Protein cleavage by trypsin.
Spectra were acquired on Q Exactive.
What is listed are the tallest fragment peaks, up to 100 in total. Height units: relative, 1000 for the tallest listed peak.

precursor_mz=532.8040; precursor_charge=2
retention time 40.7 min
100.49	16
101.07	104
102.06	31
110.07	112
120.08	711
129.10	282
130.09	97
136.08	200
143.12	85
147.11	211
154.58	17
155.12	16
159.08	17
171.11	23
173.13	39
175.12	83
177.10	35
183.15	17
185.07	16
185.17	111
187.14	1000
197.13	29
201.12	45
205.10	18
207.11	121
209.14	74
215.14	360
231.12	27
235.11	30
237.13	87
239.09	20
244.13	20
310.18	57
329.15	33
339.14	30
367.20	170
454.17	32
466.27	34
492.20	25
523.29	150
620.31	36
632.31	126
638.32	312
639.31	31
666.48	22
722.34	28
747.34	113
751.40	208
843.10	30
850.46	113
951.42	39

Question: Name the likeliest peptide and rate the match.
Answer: TLVIN(+0.98)GVGYK
ID confidence: 0.99
Not ruled out: -

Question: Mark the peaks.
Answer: y1 (147.11), y2 (310.18), y3 (367.20), y4 (466.27), y5 (523.29), y6 (638.32), y7 (751.40), y8 (850.46), b2 (215.14), y1-H2O (129.10), y1-NH3 (130.09), b2-H2O (197.13), a2 (187.14), int N(+0.98)GVG (329.15), immonium Y (136.08)